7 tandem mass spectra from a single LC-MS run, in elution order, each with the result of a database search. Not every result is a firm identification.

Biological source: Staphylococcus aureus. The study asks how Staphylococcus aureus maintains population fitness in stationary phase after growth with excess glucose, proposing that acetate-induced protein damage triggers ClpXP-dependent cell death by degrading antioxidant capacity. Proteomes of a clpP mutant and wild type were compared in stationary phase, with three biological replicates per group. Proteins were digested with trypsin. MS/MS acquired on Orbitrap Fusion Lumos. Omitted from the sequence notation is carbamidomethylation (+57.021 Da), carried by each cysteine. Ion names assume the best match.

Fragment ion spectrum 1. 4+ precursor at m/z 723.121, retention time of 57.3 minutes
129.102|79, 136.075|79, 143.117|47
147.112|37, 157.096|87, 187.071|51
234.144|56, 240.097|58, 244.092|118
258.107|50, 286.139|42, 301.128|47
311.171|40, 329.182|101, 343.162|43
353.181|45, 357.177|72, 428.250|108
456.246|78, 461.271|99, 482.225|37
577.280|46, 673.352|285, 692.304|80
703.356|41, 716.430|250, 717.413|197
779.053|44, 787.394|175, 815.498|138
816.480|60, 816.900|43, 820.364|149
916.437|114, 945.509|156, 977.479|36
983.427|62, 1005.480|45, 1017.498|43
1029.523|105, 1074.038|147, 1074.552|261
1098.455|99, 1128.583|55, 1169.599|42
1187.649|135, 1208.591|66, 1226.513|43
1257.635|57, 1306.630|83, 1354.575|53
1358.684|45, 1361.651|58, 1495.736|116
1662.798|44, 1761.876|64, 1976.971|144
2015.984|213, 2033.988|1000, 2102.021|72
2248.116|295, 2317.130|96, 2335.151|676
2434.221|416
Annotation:
m/z 147.112: y1
m/z 234.144: y2
m/z 461.271: y4
m/z 673.352: y6
m/z 787.394: y7
m/z 916.437: y8
m/z 1029.523: y9
m/z 1128.583: y10
m/z 1257.635: y11
m/z 1358.684: y12
m/z 1495.736: y13
m/z 816.900: y14++
m/z 1976.971: y17
m/z 2033.988: y18
m/z 1017.498: y18++
m/z 1074.038: y19++
m/z 2248.116: y20
m/z 2335.151: y21
m/z 779.053: y21+++
m/z 2434.221: y22
m/z 157.096: b2
m/z 286.139: b3
m/z 343.162: b4
m/z 456.246: b5
m/z 1761.876: b17
m/z 2015.984: y18-H2O
m/z 2317.130: y21-H2O
m/z 129.102: a2
m/z 428.250: a5
m/z 187.071: GE internal
m/z 244.092: EN internal
m/z 357.177: LEN internal
m/z 143.117: imm(K(ac))
Candidates:
* VGEGIVSTIGSSK(ac)HHTEVLENPDNISK, 0.85
Calculated mass: 2888.4516 Da; Bonds covered: 21 of 26

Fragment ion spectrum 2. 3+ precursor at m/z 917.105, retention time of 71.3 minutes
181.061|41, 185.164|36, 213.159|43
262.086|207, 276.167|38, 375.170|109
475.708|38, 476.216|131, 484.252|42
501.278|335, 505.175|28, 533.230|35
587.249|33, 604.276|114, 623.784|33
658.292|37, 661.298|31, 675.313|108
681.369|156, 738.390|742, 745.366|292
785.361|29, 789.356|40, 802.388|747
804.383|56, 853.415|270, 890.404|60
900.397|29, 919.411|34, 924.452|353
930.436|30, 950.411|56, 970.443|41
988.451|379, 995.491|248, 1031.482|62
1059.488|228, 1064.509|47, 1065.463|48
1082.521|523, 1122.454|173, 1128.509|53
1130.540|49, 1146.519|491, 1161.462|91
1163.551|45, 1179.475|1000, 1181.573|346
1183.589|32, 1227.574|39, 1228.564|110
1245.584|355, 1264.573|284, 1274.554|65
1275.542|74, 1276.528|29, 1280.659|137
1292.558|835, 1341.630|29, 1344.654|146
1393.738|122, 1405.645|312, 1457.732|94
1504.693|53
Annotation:
m/z 276.167: y2
m/z 501.278: y4
m/z 745.366: y6
m/z 802.388: y7
m/z 988.451: y9
m/z 1059.488: y10
m/z 1146.519: y11
m/z 1245.584: y12
m/z 1344.654: y13
m/z 1457.732: y14
m/z 950.411: b9
m/z 1122.454: b11
m/z 1179.475: b12
m/z 1292.558: b13
m/z 1405.645: b14
m/z 484.252: y4-NH3
m/z 681.369: y6-CH4SO
m/z 738.390: y7-CH4SO
m/z 785.361: y7-NH3
m/z 853.415: y8-CH4SO
m/z 924.452: y9-CH4SO
m/z 970.443: y9-H2O
m/z 995.491: y10-CH4SO
m/z 1082.521: y11-CH4SO
m/z 1128.509: y11-H2O
m/z 1227.574: y12-H2O
m/z 1228.564: y12-NH3
m/z 1280.659: y13-CH4SO
m/z 1393.738: y14-CH4SO
m/z 1161.462: b12-H2O
m/z 1274.554: b13-H2O
m/z 1275.542: b13-NH3
m/z 1264.573: a13
m/z 185.164: LV-CO internal
m/z 213.159: LV internal
Candidates:
* NMITGAAQM(diox)DGGILVVSAADGPM(ox)PQTR, 0.55
* NM(diox)ITGAAQMDGGILVVSAADGPM(ox)PQTR, 0.30
Localization is not certain.

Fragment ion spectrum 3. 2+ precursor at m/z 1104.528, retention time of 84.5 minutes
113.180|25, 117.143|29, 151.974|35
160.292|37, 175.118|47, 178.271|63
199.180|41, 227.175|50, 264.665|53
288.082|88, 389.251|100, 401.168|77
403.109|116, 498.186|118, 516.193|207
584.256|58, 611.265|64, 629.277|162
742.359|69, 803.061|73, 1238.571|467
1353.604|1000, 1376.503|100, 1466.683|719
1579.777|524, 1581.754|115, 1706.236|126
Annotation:
m/z 175.118: y1
m/z 389.251: y3
m/z 1238.571: y11
m/z 1353.604: y12
m/z 1466.683: y13
m/z 1579.777: y14
m/z 401.168: b4
m/z 516.193: b5
m/z 629.277: b6
m/z 742.359: b7
m/z 498.186: b5-H2O
m/z 611.265: b6-H2O
m/z 199.180: IL-CO internal
m/z 227.175: IL internal
m/z 288.082: DDG internal
m/z 403.109: DDGD internal
Candidates:
* LDDGDILIDGGNTNYQDTIR, 0.90
Calculated mass: 2207.0342 Da; Bonds covered: 8 of 19; Cleavage: one end was not made by the enzyme

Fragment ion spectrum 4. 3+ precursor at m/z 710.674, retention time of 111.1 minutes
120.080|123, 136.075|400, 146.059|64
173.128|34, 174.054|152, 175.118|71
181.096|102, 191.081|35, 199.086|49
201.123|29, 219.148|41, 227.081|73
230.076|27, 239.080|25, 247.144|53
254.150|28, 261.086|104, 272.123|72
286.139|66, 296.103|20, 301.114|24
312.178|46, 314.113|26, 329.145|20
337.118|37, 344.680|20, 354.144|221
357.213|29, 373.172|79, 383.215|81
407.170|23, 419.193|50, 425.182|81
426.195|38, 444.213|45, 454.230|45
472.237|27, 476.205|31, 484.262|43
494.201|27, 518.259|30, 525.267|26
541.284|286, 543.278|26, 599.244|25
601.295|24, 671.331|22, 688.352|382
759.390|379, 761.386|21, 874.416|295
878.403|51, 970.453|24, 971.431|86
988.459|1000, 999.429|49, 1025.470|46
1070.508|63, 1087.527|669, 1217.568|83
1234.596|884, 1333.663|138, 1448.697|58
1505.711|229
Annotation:
m/z 175.118: y1
m/z 312.178: y2
m/z 383.215: y3
m/z 484.262: y4
m/z 541.284: y5
m/z 688.352: y6
m/z 344.680: y6++
m/z 759.390: y7
m/z 874.416: y8
m/z 988.459: y9
m/z 1087.527: y10
m/z 1234.596: y11
m/z 1333.663: y12
m/z 1448.697: y13
m/z 1505.711: y14
m/z 354.144: b2
m/z 425.182: b3
m/z 671.331: y6-NH3
m/z 970.453: y9-H2O
m/z 971.431: y9-NH3
m/z 1070.508: y10-NH3
m/z 1217.568: y11-NH3
m/z 407.170: b3-H2O
m/z 494.201: b4-H2O
m/z 878.403: b8-H2O
m/z 1025.470: b9-H2O
m/z 173.128: SL-CO internal
m/z 201.123: SL internal
m/z 219.148: VF-CO internal
m/z 230.076: ND internal
m/z 247.144: VF internal
m/z 272.123: GDV internal
m/z 286.139: LGD internal
m/z 301.114: NDA internal
m/z 329.145: VND internal
m/z 373.172: SLGD internal
m/z 419.193: GDVF internal
m/z 120.080: imm(F)
m/z 136.075: imm(Y)
Candidates:
* YW(kyn)ASLGDVFVNDAFGTAHR, 0.90
Calculated mass: 2128.9967 Da; Bonds covered: 16 of 18

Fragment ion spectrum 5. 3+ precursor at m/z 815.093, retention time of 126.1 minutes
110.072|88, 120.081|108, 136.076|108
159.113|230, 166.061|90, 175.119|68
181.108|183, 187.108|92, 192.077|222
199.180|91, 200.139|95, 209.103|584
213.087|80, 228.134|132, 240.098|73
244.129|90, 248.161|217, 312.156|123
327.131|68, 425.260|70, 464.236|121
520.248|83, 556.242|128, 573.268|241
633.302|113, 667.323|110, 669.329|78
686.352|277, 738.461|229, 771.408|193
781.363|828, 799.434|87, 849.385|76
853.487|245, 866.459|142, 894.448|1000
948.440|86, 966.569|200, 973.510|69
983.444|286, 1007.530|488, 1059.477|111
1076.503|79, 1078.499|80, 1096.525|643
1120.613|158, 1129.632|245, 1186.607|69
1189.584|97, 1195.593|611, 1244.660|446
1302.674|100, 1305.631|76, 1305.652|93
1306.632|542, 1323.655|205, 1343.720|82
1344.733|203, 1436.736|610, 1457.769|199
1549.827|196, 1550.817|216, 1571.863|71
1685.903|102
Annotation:
m/z 248.161: y2
m/z 464.236: y4
m/z 771.408: y7
m/z 983.444: y9
m/z 1096.525: y10
m/z 1195.593: y11
m/z 1323.655: y12
m/z 1436.736: y13
m/z 1549.827: y14
m/z 1186.607: y21++
m/z 209.103: b2
m/z 520.248: b5
m/z 667.323: b6
m/z 781.363: b7
m/z 894.448: b8
m/z 1007.530: b9
m/z 1120.613: b10
m/z 1305.652: y12-H2O
m/z 1306.632: y12-NH3
m/z 181.108: a2
m/z 866.459: a8
m/z 200.139: NI-CO internal
m/z 213.087: PD internal
m/z 228.134: NI internal
m/z 312.156: PDV internal
m/z 573.268: PDVFN internal
m/z 686.352: PDVFNI internal
m/z 110.072: imm(H)
m/z 120.081: imm(F)
m/z 1550.817: y14 isotope
Candidates:
* AHPDVFNILLQVLD(-h2o)DGHLTDTK, 0.45
* AHPDVFNILLQVLDD(-h2o)GHLTDTK, 0.45
Localization is not certain.

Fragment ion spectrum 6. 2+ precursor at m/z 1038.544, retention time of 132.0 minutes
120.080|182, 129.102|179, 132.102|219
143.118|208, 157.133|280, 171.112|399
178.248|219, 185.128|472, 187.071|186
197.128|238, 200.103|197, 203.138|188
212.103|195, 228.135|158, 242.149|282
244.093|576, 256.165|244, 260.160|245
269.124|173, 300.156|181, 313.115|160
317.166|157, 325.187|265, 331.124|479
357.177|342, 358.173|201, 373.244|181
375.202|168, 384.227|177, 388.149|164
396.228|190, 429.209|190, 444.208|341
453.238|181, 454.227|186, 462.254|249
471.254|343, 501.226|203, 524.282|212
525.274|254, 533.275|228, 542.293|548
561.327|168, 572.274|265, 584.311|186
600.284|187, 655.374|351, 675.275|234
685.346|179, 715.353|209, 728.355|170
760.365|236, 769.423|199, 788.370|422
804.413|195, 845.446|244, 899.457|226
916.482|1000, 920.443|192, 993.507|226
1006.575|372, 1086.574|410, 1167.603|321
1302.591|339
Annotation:
m/z 132.102: y1
m/z 203.138: y2
m/z 260.160: y3
m/z 373.244: y4
m/z 185.128: b2
m/z 256.165: b3
m/z 384.227: b4
m/z 471.254: b5
m/z 542.293: b6
m/z 655.374: b7
m/z 769.423: b8
m/z 916.482: b9
m/z 242.149: y3-H2O
m/z 685.346: y8-H2O
m/z 454.227: b5-NH3
m/z 524.282: b6-H2O
m/z 899.457: b9-NH3
m/z 157.133: a2
m/z 244.093: GGE internal
m/z 300.156: GEI internal
m/z 331.124: SGGE internal
m/z 357.177: GGEI internal
m/z 358.173: AQSA internal
m/z 375.202: INF internal
m/z 120.080: imm(F)
Candidates:
* ALAQSAINFIGMGVSGGEIGAL, 0.99
Calculated mass: 2075.0721 Da; Bonds covered: 12 of 21; Cleavage: one end was not made by the enzyme

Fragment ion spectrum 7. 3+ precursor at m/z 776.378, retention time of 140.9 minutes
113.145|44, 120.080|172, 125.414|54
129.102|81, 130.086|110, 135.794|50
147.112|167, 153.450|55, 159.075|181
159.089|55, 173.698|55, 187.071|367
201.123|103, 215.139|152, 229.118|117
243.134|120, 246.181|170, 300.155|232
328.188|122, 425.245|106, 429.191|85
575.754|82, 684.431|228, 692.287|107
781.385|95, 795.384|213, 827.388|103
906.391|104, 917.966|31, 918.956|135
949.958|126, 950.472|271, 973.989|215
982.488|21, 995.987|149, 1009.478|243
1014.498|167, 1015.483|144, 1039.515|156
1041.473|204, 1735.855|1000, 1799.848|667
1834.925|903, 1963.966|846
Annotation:
m/z 147.112: y1
m/z 246.181: y2
m/z 684.431: y6
m/z 1799.848: y15
m/z 949.958: y16++
m/z 1014.498: y17++
m/z 187.071: b2
m/z 300.155: b3
m/z 429.191: b4
m/z 129.102: y1-H2O
m/z 130.086: y1-NH3
m/z 1735.855: y15-CH4SO
m/z 1834.925: y16-CH4SO
m/z 917.966: y16-CH4SO++
m/z 1963.966: y17-CH4SO
m/z 982.488: y17-CH4SO++
m/z 159.075: a2
m/z 120.080: imm(F)
Candidates:
* DALEVFEEAINNIM(ox)PVLEVK with a calcium ion in place of two protons (+37.947 Da); the site is not settled, 0.40